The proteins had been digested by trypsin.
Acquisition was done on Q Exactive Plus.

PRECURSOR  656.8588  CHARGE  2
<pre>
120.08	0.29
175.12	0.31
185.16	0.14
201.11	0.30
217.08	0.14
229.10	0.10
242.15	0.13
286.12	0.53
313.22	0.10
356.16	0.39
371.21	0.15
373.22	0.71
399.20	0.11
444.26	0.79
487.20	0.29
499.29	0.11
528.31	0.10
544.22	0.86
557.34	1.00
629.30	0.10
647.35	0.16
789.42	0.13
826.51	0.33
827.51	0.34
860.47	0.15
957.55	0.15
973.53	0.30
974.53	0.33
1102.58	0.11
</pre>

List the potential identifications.
[Gln->pyro-Glu]-QFPMGLVLAPTR [99%]

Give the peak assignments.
[(120.08, "Imm-F"), (175.12, "y1"), (201.11, "PM-CO internal"), (229.10, "PM internal"), (286.12, "PMG internal"), (356.16, "b3"), (373.22, "y3"), (399.20, "PMGL internal"), (444.26, "y4"), (487.20, "b4"), (544.22, "b5"), (557.34, "y5"), (826.51, "y8"), (827.51, "y8 isotope"), (957.55, "y9")]

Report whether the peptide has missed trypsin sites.
Zero missed sites.

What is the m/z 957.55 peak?
Ion y9 is the peak at m/z 957.55: the last 9 residues (MGLVLAPTR), charge 1+.

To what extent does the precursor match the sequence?
From the calculated m/z, 656.8577, an error of +1.6 ppm follows.

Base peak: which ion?
The peak at m/z 557.34 belongs to y5, i.e. the last 5 residues (LAPTR), charge 1+.